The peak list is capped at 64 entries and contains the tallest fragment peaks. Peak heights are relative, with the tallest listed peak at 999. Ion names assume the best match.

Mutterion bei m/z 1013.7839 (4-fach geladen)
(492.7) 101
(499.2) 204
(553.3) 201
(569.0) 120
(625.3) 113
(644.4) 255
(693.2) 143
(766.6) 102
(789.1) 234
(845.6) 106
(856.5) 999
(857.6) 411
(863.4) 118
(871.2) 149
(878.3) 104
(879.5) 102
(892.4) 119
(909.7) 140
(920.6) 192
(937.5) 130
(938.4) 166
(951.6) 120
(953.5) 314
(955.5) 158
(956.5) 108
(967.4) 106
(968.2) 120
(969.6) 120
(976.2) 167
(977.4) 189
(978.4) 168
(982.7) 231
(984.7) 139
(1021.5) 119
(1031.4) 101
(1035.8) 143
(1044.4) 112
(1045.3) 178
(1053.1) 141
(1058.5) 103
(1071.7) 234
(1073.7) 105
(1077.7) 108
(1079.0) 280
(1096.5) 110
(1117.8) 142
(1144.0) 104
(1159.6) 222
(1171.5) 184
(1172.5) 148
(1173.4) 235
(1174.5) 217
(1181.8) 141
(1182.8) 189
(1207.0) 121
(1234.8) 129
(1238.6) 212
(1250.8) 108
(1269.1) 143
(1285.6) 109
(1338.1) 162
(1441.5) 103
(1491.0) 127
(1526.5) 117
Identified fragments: y6 = 644.4, y8 = 856.5, y9 = 984.7, y10 = 1071.7, y12 = 1285.6, y16^2 = 871.2, y17^2 = 920.6, y19^2 = 1053.1, y20^2 = 1117.8, y21^2 = 1181.8, y22^2 = 1238.6, y24^2 = 1338.1, y24^3 = 892.4, y28^3 = 1058.5, b9^2 = 569.0, b13^2 = 789.1, b15^2 = 909.7, b24^2 = 1441.5, b25^2 = 1491.0, y8 M+1 = 857.6
Proposed peptide: KLHEEEIQELQAQIQEQHVQIDVDVSKPDLTAALR via the M+1 peak
Estimated confidence: 0.90
Modifications: none
Formula: C175H288N50O60
Explained intensity: 39%
From protein: Vimentin (VIM, P08670)
Position in protein: 236-270
Order taken from the database: K1-I7, Q8-E9, L10-Q11, A12-Q13, Q17-H18, Q20-V23, P28-D29, L30-R35

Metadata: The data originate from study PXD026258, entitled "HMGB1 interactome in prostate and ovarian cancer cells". The biological source of the sample is Homo sapiens. Conditions of this sample: material: cancer cells. The peptides come from proteins digested with trypsin. Which instrument and fragmentation? LTQ Orbitrap Velos and CID. Expect fragment mass errors of up to 0.5 m/z.